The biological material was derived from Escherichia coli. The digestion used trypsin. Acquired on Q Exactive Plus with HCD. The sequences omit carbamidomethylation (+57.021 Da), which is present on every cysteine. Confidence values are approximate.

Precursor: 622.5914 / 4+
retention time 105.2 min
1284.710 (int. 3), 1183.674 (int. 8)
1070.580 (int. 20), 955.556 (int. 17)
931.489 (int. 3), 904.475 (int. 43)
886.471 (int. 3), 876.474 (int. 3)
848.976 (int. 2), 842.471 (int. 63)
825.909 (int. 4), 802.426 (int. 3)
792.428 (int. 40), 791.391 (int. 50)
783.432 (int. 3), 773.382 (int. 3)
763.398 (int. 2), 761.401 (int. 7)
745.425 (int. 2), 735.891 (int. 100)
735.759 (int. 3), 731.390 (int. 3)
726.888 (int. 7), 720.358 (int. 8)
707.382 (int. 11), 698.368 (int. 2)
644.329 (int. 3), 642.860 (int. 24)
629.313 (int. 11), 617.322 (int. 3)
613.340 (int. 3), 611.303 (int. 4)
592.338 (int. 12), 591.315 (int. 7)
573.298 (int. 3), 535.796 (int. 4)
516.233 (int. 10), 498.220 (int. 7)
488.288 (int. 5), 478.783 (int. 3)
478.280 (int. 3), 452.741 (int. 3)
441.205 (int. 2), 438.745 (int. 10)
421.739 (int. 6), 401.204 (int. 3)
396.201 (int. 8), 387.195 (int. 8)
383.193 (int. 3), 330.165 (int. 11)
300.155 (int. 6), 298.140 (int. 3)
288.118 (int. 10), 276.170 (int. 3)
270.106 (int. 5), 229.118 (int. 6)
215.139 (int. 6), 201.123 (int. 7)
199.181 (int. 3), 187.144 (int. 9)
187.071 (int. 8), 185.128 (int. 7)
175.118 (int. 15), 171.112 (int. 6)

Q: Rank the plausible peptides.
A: FKESVEAILGETLDLPKELAER (high, 99%)

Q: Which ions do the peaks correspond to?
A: 175.118 y1, 488.288 y4, 617.322 y5, 745.425 y6, 842.471 y7, 421.739 y7 2+, 955.556 y8, 478.280 y8 2+, 1070.580 y9, 535.796 y9 2+, 1183.674 y10, 592.338 y10 2+, 1284.710 y11, 642.860 y11 2+, 707.382 y12 2+, 735.891 y13 2+, 792.428 y14 2+, 848.976 y15 2+, 276.170 b2, 591.315 b5, 720.358 b6, 791.391 b7, 396.201 b7 2+, 904.475 b8, 452.741 b8 2+, 698.368 y12-H2O 2+, 726.888 y13-H2O 2+, 783.432 y14-H2O 2+, 573.298 b5-H2O, 773.382 b7-H2O, 886.471 b8-H2O, 644.329 b12-NH3 2+, 763.398 a7, 171.112 int. LG, 185.128 int. AI, 187.071 int. GE, 187.144 int. TL-CO, 201.123 int. VE-CO, 215.139 int. TL, 229.118 int. VE, 270.106 int. GET-H2O, 288.118 int. GET, 300.155 int. VEA, 330.165 int. TLD, 401.204 int. LGET, 478.783 y8 2+ 13C

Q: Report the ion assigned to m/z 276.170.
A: The identity of the m/z 276.170 peak is b2: the first 2 residues (FK), charge 1+.